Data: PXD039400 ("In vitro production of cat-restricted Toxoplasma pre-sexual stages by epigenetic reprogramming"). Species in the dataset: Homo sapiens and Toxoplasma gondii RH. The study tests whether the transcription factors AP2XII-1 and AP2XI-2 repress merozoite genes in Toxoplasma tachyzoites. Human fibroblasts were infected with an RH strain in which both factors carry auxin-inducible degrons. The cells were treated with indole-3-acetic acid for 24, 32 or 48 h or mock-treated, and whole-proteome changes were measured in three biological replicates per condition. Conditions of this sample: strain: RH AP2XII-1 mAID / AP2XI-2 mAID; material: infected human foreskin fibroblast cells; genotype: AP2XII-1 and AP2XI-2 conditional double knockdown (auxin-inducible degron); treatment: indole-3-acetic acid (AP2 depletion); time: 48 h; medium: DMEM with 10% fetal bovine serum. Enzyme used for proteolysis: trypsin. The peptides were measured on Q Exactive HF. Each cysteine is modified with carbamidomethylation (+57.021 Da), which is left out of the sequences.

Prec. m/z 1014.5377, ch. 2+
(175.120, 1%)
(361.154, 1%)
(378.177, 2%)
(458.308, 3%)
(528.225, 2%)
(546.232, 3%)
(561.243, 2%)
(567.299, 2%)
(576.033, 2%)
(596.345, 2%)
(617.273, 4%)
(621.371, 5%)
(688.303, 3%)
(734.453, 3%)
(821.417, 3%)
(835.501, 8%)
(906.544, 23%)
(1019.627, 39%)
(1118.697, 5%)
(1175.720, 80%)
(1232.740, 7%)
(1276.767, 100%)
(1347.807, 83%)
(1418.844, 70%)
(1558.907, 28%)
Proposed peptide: GAGGYGM(ox)AATGVIATLYGLLR
Probability: 99%
PTMs: oxidation on M7
Molecular formula: C90H146N24O27S
Precursor error: +4.9 ppm
Intensity explained: 96%
Bond coverage: 12 of 20
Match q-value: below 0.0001
Observed mass: 2027.061 Da
Stretches of unproven order: G1-M7, G18-L20
Explained peaks: 1276.767 is y12 | 1347.807 is y13 | 1175.720 is y11 | 1418.844 is y14 | 1019.627 is y9 | 1558.907 is y16-CH4SO | 906.544 is y8 | 835.501 is y7 | 621.371 is y5 | 1118.697 is y10 | 617.273 is b8-CH4SO | 734.453 is y6 | 458.308 is y4 | 546.232 is b7-CH4SO | 688.303 is b9-CH4SO | 175.120 is y1